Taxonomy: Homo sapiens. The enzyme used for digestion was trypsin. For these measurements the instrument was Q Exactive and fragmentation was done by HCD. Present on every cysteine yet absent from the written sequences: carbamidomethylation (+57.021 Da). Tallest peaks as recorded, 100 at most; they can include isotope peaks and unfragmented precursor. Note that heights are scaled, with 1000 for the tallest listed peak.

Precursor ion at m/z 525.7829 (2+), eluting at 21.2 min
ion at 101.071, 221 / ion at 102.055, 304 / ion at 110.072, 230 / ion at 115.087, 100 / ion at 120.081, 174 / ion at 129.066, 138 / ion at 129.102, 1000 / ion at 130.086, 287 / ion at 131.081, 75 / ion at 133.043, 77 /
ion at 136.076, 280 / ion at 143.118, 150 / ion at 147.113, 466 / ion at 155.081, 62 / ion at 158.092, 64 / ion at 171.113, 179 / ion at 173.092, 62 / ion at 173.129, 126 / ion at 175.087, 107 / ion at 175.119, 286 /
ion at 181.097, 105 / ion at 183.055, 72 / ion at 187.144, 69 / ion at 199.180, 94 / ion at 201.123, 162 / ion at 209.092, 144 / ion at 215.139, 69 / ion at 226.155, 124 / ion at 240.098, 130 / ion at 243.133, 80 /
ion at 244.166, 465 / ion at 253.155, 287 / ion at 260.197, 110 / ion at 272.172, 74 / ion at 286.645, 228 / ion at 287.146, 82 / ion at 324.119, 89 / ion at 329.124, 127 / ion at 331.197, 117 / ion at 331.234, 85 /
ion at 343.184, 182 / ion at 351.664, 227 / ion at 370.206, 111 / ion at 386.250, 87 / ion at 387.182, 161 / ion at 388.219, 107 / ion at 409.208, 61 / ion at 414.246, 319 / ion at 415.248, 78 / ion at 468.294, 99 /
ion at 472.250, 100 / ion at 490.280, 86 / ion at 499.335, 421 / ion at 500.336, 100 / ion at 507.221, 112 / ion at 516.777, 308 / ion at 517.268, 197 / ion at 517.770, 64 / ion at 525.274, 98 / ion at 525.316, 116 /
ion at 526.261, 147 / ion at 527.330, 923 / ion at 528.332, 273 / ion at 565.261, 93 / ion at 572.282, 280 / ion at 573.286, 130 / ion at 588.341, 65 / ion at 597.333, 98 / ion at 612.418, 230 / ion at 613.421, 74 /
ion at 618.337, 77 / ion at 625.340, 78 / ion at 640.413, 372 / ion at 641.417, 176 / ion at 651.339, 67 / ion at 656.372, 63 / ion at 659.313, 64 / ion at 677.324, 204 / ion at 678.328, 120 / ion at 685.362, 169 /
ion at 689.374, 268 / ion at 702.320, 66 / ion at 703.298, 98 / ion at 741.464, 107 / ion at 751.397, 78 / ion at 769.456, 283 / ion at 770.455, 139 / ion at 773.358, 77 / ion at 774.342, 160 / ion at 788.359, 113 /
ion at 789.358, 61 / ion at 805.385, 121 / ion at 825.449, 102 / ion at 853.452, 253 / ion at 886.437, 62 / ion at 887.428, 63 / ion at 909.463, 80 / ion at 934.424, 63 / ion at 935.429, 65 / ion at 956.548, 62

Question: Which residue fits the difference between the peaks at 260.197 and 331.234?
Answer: Observed 71.037, residue mass 71.037, matched to alanine (A).

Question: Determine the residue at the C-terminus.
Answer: Lysine (K)

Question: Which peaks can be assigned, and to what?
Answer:
147.11  y1
260.20  y2
331.23  y3
468.29  y4
597.33  y5
825.45  y7
129.10  y1-H2O
130.09  y1-NH3
209.09  b2-NH3
324.12  b3-NH3
565.26  b5-H2O
702.32  b6-H2O
703.30  b6-NH3
351.66  b6-H2O^2
773.36  b7-H2O
774.34  b7-NH3
387.18  b7-H2O^2
886.44  b8-H2O
887.43  b8-NH3
101.07  a1
516.78  precursor-H2O^2
517.27  precursor-NH3^2
102.06  imm. E
110.07  imm. H
517.77  precursor-NH3^2 13C

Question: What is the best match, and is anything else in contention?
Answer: QPDLEHALK
Confidence in the match: confident

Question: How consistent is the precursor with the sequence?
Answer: From the calculated m/z, 525.7826, an error of +0.7 ppm follows.

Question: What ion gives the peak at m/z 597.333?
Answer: Ion: y5. m/z: 597.333. Corresponds to the last 5 residues (EHALK), charge 1+.

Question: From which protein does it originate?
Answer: Ribosome-releasing factor 2, mitochondrial (GFM2, Q969S9), residues 502 to 510.